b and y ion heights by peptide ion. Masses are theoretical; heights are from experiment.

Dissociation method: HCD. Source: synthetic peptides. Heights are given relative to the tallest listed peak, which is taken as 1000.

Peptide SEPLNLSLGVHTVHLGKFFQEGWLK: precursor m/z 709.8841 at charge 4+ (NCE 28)
    (1239.65,157) "y10"
    (1205.66,279) "y21²⁺"
    (1148.63,125) "y20²⁺"
    (1092.09,447) "y19²⁺"
    (1054.54,136) "y8"
    (1048.58,213) "y18²⁺"
    (992.03,319) "y17²⁺"
    (913.99,321) "y15²⁺"
    (911.48,109) "b9"
    (907.47,310) "y7"
    (874.15,967) "y23³⁺"
    (845.46,475) "y14²⁺"
    (841.80,150) "y22³⁺"
    (804.11,857) "y21³⁺"
    (799.44,106) "b15²⁺"
    (794.94,197) "y13²⁺"
    (778.75,95) "b21³⁺"
    (766.09,275) "y20³⁺"
    (760.40,190) "y6"
    (745.40,312) "y12²⁺"
    (728.40,519) "y19³⁺"
    (674.37,183) "b13²⁺"
    (654.35,127) "b6"
    (632.34,125) "y5"
    (620.33,221) "y10²⁺"
    (609.66,107) "y15³⁺"
    (503.30,83) "y4"
    (260.20,125) "y2"
    (217.08,1000) "b2"
    (147.11,437) "y1"

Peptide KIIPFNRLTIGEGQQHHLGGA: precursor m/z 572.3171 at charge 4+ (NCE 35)
    (1090.50,181) "y11"
    (966.50,528) "y18²⁺"
    (917.97,211) "y17²⁺"
    (904.44,208) "y9"
    (787.41,111) "y15²⁺"
    (784.45,120) "b14²⁺"
    (719.36,259) "y7"
    (709.36,50) "y14²⁺"
    (682.36,86) "y19³⁺"
    (657.36,151) "b17³⁺"
    (644.67,939) "y18³⁺"
    (627.39,77) "b11²⁺"
    (602.30,61) "y12²⁺"
    (591.30,565) "y6"
    (545.75,166) "y11²⁺"
    (542.34,147) "b9²⁺"
    (473.24,75) "y14³⁺"
    (454.24,1000) "y5"
    (452.72,306) "y9²⁺"
    (357.22,49) "b6²⁺"
    (355.27,654) "b3"
    (317.18,251) "y4"
    (300.20,61) "b5²⁺"
    (296.15,81) "y6²⁺"
    (283.14,48) "y8³⁺"
    (242.19,525) "b2"
    (204.10,437) "y3"
    (147.08,775) "y2"

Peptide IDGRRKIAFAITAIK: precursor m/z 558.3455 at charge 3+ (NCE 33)
    (763.96,298) "b14²⁺"
    (707.42,1000) "b13²⁺"
    (694.45,35) "y12²⁺"
    (671.90,261) "b12²⁺"
    (621.38,172) "b11²⁺"
    (598.34,57) "b5"
    (564.84,101) "b10²⁺"
    (331.23,62) "y3"
    (260.20,254) "y2"
    (229.12,48) "b2"
    (147.11,653) "y1"

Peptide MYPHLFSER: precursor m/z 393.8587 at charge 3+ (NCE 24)
    (885.46,10) "y7"
    (788.40,118) "y6"
    (651.35,450) "y5"
    (642.31,5) "b5"
    (538.26,393) "y4"
    (529.22,20) "b4"
    (524.76,221) "y8²⁺"
    (503.23,2) "b8²⁺"
    (443.23,944) "y7²⁺"
    (394.71,1000) "y6²⁺"
    (392.16,2) "b3"
    (391.19,161) "y3"
    (326.18,17) "y5²⁺"
    (321.66,5) "b5²⁺"
    (304.16,12) "y2"
    (295.11,52) "b2"
    (269.63,11) "y4²⁺"
    (265.12,10) "b4²⁺"
    (175.12,67) "y1"

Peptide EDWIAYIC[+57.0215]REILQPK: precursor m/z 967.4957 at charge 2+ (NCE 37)
    (1690.83,102) "b13"
    (1562.77,87) "b12"
    (1503.84,56) "y12"
    (1449.68,57) "b11"
    (1390.75,301) "y11"
    (1336.60,102) "b10"
    (1319.71,217) "y10"
    (1207.56,28) "b9"
    (1156.65,156) "y9"
    (1043.57,118) "y8"
    (891.42,9) "b7"
    (883.54,43) "y7"
    (845.46,30) "y13²⁺"
    (778.34,52) "b6"
    (752.42,11) "y12²⁺"
    (695.88,29) "y11²⁺"
    (668.80,18) "b10²⁺"
    (615.28,76) "b5"
    (598.39,18) "y5"
    (544.24,96) "b4"
    (485.31,39) "y4"
    (431.16,497) "b3"
    (372.22,30) "y3"
    (245.08,179) "b2"
    (244.17,1000) "y2"
    (147.11,225) "y1"

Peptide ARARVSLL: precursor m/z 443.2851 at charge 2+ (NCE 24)
    (658.42,165) "y6"
    (587.39,21) "y5"
    (455.28,27) "b4"
    (407.77,46) "y7²⁺"
    (321.20,115) "b6²⁺"
    (277.68,47) "b5²⁺"
    (245.19,124) "y2"
    (228.15,217) "b2"
    (132.10,1000) "y1"

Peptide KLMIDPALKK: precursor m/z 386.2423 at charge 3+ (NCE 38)
    (915.53,19) "y8"
    (784.49,26) "y7"
    (671.41,55) "y6"
    (601.34,340) "b5"
    (556.38,667) "y5"
    (486.31,241) "b4"
    (459.33,817) "y4"
    (388.29,470) "y3"
    (373.23,660) "b3"
    (278.69,348) "y5²⁺"
    (275.21,1000) "y2"
    (242.19,818) "b2"
    (194.65,11) "y3²⁺"
    (187.12,13) "b3²⁺"
    (147.11,554) "y1"

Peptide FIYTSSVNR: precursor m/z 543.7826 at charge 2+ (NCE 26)
    (939.49,29) "y8"
    (826.41,1000) "y7"
    (663.34,306) "y6"
    (612.30,3) "b5"
    (562.29,196) "y5"
    (525.27,20) "b4"
    (475.26,57) "y4"
    (470.25,4) "y8²⁺"
    (424.22,40) "b3"
    (413.71,54) "y7²⁺"
    (388.23,16) "y3"
    (332.17,2) "y6²⁺"
    (289.16,9) "y2"
    (261.16,268) "b2"
    (175.12,11) "y1"

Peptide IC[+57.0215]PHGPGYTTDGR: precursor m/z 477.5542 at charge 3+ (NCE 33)
    (1060.48,70) "y10"
    (983.44,5) "b9"
    (923.42,636) "y9"
    (882.39,45) "b8"
    (866.40,330) "y8"
    (769.35,181) "y7"
    (719.33,49) "b7"
    (712.33,67) "y6"
    (659.29,99) "y12²⁺"
    (579.27,183) "y11²⁺"
    (565.26,49) "b5"
    (549.26,396) "y5"
    (530.74,846) "y10²⁺"
    (508.23,29) "b4"
    (462.21,40) "y9²⁺"
    (448.22,377) "y4"
    (433.70,51) "y8²⁺"
    (347.17,272) "y3"
    (283.13,16) "b5²⁺"
    (274.12,227) "b2"
    (254.62,28) "b4²⁺"
    (232.14,1000) "y2"
    (224.61,17) "y4²⁺"
    (175.12,52) "y1"

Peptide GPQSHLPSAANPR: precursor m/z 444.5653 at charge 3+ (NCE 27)
    (875.44,30) "b9"
    (825.46,39) "y8"
    (804.40,27) "b8"
    (712.37,622) "y7"
    (637.83,23) "y12²⁺"
    (620.32,333) "b6"
    (615.32,368) "y6"
    (589.31,247) "y11²⁺"
    (530.76,26) "b11²⁺"
    (528.29,264) "y5"
    (525.28,159) "y10²⁺"
    (507.23,210) "b5"
    (481.76,53) "y9²⁺"
    (473.74,22) "b10²⁺"
    (457.25,298) "y4"
    (438.22,89) "b9²⁺"
    (413.23,59) "y8²⁺"
    (402.70,38) "b8²⁺"
    (386.21,154) "y3"
    (359.19,55) "b7²⁺"
    (356.69,1000) "y7²⁺"
    (310.66,62) "b6²⁺"
    (283.14,24) "b3"
    (272.17,157) "y2"
    (264.65,17) "y5²⁺"
    (254.12,42) "b5²⁺"
    (175.12,49) "y1"
    (155.08,171) "b2"

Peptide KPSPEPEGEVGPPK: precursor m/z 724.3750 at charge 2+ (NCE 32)
    (1319.65,333) "y13"
    (1301.64,15) "b13"
    (1222.59,481) "y12"
    (1204.58,124) "b12"
    (1135.56,725) "y11"
    (1107.53,586) "b11"
    (1050.51,201) "b10"
    (1038.51,99) "y10"
    (951.44,247) "b9"
    (909.47,1000) "y9"
    (822.40,36) "b8"
    (812.41,45) "y8"
    (765.38,77) "b7"
    (683.37,149) "y7"
    (660.33,371) "y13²⁺"
    (651.32,47) "b13²⁺"
    (636.34,9) "b6"
    (626.35,26) "y6"
    (611.80,211) "y12²⁺"
    (602.80,103) "b12²⁺"
    (568.29,408) "y11²⁺"
    (554.27,115) "b11²⁺"
    (539.28,219) "b5"
    (525.76,24) "b10²⁺"
    (519.76,9) "y10²⁺"
    (497.31,348) "y5"
    (476.22,41) "b9²⁺"
    (455.24,215) "y9²⁺"
    (398.24,614) "y4"
    (383.19,27) "b7²⁺"
    (341.22,751) "y3"
    (313.19,262) "b3"
    (244.17,261) "y2"
    (226.15,854) "b2"
    (147.11,35) "y1"

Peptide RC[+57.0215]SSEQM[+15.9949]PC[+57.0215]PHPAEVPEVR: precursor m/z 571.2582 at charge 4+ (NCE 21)
    (1130.60,8) "y10"
    (1033.54,4) "y9"
    (896.48,12) "y8"
    (895.34,46) "b7"
    (891.87,16) "b15²⁺"
    (842.34,14) "b14²⁺"
    (831.89,16) "y14²⁺"
    (767.86,142) "y13²⁺"
    (748.30,120) "b6"
    (728.39,5) "y6"
    (694.34,1000) "y12²⁺"
    (645.82,17) "y11²⁺"
    (620.25,103) "b5"
    (599.35,5) "y5"
    (576.72,7) "b9²⁺"
    (565.80,80) "y10²⁺"
    (554.93,72) "y14³⁺"
    (512.24,56) "y13³⁺"
    (500.28,27) "y4"
    (491.20,29) "b4"
    (463.23,135) "y12³⁺"
    (448.75,18) "y8²⁺"
    (448.17,416) "b7²⁺"
    (404.17,19) "b3"
    (374.66,110) "b6²⁺"
    (317.14,7) "b2"
    (310.63,22) "b5²⁺"
    (274.19,20) "y2"
    (250.65,20) "y4²⁺"
    (159.07,8) "b2²⁺"

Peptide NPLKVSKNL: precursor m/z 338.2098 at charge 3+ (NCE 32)
    (801.52,163) "y7"
    (688.44,394) "y6"
    (560.34,694) "y5"
    (461.27,1000) "y4"
    (374.24,449) "y3"
    (344.72,437) "y6²⁺"
    (325.19,224) "b3"
    (246.14,395) "y2"
    (132.10,529) "y1"

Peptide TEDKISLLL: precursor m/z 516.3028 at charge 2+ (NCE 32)
    (900.50,229) "b8"
    (801.51,346) "y7"
    (787.42,1000) "b7"
    (686.48,47) "y6"
    (674.34,371) "b6"
    (587.30,281) "b5"
    (474.22,90) "b4"
    (394.21,86) "b7²⁺"
    (346.12,70) "b3"
    (245.19,584) "y2"
    (231.10,318) "b2"
    (132.10,660) "y1"